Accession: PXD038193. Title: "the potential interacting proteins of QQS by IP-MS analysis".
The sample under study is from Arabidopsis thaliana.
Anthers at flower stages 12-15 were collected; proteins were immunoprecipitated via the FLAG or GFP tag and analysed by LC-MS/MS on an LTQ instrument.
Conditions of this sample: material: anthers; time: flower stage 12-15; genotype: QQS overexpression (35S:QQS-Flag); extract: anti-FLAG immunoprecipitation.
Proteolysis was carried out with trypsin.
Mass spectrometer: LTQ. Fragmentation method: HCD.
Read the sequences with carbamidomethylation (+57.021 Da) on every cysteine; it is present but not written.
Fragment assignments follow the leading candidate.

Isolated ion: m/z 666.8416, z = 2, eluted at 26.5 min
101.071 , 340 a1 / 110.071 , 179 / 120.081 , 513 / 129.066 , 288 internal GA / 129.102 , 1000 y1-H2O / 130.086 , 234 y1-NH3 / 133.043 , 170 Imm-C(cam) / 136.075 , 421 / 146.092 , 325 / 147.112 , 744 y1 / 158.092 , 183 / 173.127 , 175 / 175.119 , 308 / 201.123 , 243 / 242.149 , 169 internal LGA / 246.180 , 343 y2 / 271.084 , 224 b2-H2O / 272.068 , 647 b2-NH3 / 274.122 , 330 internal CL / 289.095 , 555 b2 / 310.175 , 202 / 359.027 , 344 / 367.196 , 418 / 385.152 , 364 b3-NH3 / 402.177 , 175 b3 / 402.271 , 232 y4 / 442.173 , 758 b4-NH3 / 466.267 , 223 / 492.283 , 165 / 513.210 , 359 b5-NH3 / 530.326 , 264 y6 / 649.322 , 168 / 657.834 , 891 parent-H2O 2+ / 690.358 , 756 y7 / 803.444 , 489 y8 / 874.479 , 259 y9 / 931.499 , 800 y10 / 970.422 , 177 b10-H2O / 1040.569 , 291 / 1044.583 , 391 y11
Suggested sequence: QCLGAICGAGVVK
Conf.: confident, 99%
Modifications: only the fixed ones | Elemental formula: C55H97N17O17S2 | Theoretical neutral mass: 1331.6690 Da | Share of listed intensity explained: 72% | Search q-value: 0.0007 | Neutral mass: 1331.669 Da